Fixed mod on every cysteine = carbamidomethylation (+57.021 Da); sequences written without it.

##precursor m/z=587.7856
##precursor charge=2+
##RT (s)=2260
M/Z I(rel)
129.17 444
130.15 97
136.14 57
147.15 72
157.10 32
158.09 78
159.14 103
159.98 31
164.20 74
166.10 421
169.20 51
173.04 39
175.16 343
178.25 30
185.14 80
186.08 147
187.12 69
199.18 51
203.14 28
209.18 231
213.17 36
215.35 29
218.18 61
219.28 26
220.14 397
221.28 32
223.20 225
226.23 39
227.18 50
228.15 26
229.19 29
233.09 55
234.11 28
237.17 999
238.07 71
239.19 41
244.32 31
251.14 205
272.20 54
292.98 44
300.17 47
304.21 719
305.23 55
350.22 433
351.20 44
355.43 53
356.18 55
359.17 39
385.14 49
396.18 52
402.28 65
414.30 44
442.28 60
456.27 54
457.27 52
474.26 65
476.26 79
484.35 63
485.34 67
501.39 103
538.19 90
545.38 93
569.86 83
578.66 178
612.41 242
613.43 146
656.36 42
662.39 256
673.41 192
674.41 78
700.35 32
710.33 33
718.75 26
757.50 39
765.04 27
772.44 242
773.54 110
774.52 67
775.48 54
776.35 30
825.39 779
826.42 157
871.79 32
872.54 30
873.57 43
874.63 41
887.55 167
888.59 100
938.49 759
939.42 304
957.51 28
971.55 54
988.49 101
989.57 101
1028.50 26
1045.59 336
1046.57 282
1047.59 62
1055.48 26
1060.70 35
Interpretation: VHIYWGDER (high, 99%)
PTMs: none
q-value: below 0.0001
Protein match: 6-phosphogluconolactonase (pgl, A0QWX6)
Position in protein: 66-74
Protein's organism: Mycolicibacterium smegmatis
Neutral mass: 1173.557 Da
Stretches of unproven order: G6-D7
What each peak is:
136.14  Y immonium
157.10  y1-H2O
158.09  y1-NH3
159.14  W immonium
175.16  y1
209.18  a2
237.17  b2
304.21  y2
350.22  b3
351.20  b3 M+1
402.28  y3-NH3
476.26  y4
485.34  a4
538.19  y8++
578.66  parent-H2O++
662.39  y5
825.39  y6
826.42  y6 M+1
938.49  y7
939.42  y7 M+1

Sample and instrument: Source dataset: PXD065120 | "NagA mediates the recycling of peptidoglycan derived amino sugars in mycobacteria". Biological source: Mycolicibacterium smegmatis. The sample: material: whole cells; medium: Middlebrook 7H9; time: mid-exponential phase (OD600 0.8); genotype: wild type. For digestion, trypsin was used. Instrument: Orbitrap Fusion. Low-resolution MS/MS; allow 0.5 m/z on fragment masses.